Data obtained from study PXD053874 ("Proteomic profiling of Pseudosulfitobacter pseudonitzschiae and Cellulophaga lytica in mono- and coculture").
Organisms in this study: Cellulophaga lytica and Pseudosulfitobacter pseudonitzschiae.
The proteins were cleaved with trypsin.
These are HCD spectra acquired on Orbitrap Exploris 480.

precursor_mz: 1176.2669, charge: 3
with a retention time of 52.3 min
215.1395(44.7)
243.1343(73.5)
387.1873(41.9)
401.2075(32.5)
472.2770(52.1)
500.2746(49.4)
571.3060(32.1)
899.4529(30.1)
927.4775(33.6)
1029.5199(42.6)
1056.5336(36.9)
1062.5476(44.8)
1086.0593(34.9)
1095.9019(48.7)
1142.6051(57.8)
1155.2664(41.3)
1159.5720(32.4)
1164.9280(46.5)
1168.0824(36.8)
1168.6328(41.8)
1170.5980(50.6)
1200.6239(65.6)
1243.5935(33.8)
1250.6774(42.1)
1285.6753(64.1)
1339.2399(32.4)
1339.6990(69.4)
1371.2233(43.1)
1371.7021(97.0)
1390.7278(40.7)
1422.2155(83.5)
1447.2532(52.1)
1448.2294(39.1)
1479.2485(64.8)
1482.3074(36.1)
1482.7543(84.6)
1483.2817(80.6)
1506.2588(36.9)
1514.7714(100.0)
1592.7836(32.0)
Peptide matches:
* IETGVANTGDAVDIIGM[Oxidation]GAEKLASTITGVEM[Oxidation]FRK, probability 90%
Elemental formula: C150H252N40O53S2 | From protein: Elongation factor Tu (tuf, F0RA37) | Organism: Cellulophaga lytica
Labelled peaks:
b2+	243.1343
y21++	1142.6051
a5+	472.2770
p-NH3+++	1170.5980
b5+	500.2746
a2+	215.1395
y26++	1371.2233
y19++	1029.5199
ETGV internal	387.1873
y20++	1086.0593
b13+	1243.5935
y17++	927.4775
b4+	401.2075
b6+	571.3060